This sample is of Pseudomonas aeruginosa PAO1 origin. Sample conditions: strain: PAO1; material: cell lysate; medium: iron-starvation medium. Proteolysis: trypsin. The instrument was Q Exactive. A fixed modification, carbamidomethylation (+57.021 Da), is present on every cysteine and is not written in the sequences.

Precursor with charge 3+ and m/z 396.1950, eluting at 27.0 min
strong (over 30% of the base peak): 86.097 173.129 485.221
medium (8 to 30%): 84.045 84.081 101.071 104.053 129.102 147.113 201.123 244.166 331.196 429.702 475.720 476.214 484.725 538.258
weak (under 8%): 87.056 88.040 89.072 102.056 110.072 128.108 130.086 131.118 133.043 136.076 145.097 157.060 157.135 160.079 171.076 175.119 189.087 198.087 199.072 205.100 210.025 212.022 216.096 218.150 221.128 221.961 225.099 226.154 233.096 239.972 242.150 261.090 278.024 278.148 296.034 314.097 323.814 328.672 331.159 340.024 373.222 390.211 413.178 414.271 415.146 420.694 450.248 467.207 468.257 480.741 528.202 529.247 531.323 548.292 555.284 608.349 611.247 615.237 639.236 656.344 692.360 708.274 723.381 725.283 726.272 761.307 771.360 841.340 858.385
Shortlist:
  SLQSDTSHSPK (99%)
PTMs: none; Elemental formula: C48H79N15O20; Theoretical neutral mass: 1185.5626 Da; Mass error: +0.5 ppm; Share of listed intensity explained: 72%; Cleavages seen: 9 of 10; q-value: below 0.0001; Taxon: Pseudomonas aeruginosa; Measured neutral mass: 1185.563 Da
Interpreted peaks: {"imm. Q-NH3": 84.045, "imm. K-NH3": 84.081, "imm. L/I": 86.097, "imm. D": 88.040, "imm. Q": 101.071, "imm. H": 110.072, "y(1)-H2O": 129.102, "y(1)-NH3": 130.086, "y(1)": 147.113, "internal TS-H2O": 171.076, "a(2)": 173.129, "internal TS": 189.087, "internal QS-H2O": 198.087, "b(2)": 201.123, "internal QS": 216.096, "internal SH": 225.099, "y(2)-H2O": 226.154, "internal LQ": 242.150, "y(2)": 244.166, "y(5)²⁺": 278.148, "y(6)²⁺": 328.672, "y(3)": 331.196, "internal TSHS": 413.178, "y(8)-H2O²⁺": 420.694, "y(8)²⁺": 429.702, "y(4)-H2O": 450.248, "y(4)": 468.257, "y(9)-H2O²⁺": 484.725, "y(9)-NH3²⁺": 485.221, "y(5)-NH3": 538.258, "y(5)": 555.284, "y(6)": 656.344, "y(7)": 771.360, "y(8)": 858.385}